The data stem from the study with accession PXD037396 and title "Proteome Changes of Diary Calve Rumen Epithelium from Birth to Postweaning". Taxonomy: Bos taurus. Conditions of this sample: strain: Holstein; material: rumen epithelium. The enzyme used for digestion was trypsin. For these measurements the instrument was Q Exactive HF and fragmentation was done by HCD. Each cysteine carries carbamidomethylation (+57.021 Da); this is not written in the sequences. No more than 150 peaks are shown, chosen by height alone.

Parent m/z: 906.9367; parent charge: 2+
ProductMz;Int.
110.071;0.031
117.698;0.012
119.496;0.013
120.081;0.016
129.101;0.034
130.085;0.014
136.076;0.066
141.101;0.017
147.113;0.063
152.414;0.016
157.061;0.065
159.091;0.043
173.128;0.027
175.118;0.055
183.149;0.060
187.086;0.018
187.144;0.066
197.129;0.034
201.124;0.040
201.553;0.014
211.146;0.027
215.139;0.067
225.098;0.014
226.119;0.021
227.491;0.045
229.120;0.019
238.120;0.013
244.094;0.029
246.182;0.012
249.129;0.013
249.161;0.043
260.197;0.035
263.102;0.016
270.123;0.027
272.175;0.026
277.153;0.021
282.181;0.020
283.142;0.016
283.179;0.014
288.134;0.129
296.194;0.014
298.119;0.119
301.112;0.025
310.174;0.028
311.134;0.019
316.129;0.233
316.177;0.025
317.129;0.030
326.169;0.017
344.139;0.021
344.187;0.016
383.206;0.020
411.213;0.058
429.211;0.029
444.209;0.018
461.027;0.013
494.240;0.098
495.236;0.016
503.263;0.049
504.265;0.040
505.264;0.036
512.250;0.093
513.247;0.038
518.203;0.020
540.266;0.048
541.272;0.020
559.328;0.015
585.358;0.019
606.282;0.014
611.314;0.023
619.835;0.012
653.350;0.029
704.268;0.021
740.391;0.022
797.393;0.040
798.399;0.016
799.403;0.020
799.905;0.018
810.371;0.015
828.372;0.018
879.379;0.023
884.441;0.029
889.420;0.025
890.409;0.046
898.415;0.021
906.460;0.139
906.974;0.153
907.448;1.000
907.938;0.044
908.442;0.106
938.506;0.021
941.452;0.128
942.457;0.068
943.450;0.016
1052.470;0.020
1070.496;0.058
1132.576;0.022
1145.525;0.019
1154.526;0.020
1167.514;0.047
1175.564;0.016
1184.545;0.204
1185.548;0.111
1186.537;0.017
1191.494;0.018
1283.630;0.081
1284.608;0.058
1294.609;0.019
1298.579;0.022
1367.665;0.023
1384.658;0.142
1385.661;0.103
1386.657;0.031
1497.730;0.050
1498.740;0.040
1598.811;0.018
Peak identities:
y1 +K: 147.11
y2 +Y: 310.17
y4 +ET: 540.27
y5 +L: 653.35
y6 +S: 740.39
y7 +G: 797.39
y8 +S: 884.44
y9 +G: 941.45
y10 +E: 1070.50
y11 +N: 1184.55
y12 +V: 1283.63
y13 +T: 1384.66
y14 +I: 1497.73
b2 +EW: 316.13
b3 +I: 429.21
y1-H2O: 129.10
y1-NH3: 130.09
y10-H2O: 1052.47
y11-NH3: 1167.51
b2-H2O: 298.12
b4-H2O: 512.25
b5-H2O: 611.31
a2: 288.13
prec-NH3²⁺: 898.42
internal-TV-CO: 173.13
internal-IT-CO: 187.14
internal-IT-H2O: 197.13
internal-TV: 201.12
internal-IT: 215.14
internal-NE: 244.09
internal-NEG: 301.11
internal-TVNE: 444.21
imm. Y: 136.08
imm. W: 159.09
y4 M+1: 541.27
y7 M+1: 798.40
y9 M+1: 942.46
y11 M+1: 1185.55
y13 M+1: 1385.66
y13 M+2: 1386.66
y14 M+1: 1498.74
Best match: EWITVNEGSGSLETYK
Assignment confidence: secure
Modifications: none
Chemical formula: C80H121N19O29
Monoisotopic mass: 1811.8578 Da
Explained intensity: 44%
Backbone bonds with an ion: 13 of 15
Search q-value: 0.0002
Source protein: Desmocollin-3 (DSC3, Q28060)
Taxon: Bos taurus
Precursor neutral mass: 1811.859 Da
Order not fixed by the main ion series: E1-W2, E13-T14